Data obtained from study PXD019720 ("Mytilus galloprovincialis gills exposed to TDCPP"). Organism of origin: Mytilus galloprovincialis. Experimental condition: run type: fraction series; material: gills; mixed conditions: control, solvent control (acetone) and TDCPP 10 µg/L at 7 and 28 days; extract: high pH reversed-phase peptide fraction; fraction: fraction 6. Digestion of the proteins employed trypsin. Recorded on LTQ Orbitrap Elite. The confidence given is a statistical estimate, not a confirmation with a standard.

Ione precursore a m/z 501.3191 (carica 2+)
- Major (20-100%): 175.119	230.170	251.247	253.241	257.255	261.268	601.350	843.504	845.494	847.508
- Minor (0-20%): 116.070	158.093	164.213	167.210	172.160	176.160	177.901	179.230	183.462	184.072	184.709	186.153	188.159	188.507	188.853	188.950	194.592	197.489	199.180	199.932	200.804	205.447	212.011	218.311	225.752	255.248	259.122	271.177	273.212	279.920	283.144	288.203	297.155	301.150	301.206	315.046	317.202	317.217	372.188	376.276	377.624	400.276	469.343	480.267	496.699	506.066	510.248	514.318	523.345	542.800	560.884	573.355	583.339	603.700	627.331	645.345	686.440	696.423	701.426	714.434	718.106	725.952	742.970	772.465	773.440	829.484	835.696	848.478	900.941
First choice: (+229.16)-AVNSILR (95%)
Monoisotopic mass: 1000.6232 Da
Precursor error: +0.4 ppm
Intensity explained: 26%
Cleavages seen: 6 of 6
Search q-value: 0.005
Stretches of unproven order: none
Peak assignments:
158.093 → y1-17
175.119 → y1
230.170 → intact tag
271.177 → y2-17
273.212 → a1
288.203 → y2
301.206 → b1
400.276 → b2
514.318 → b3
573.355 → a4
583.339 → b4-18
601.350 → b4
686.440 → a5
696.423 → b5-18
701.426 → y6
714.434 → b5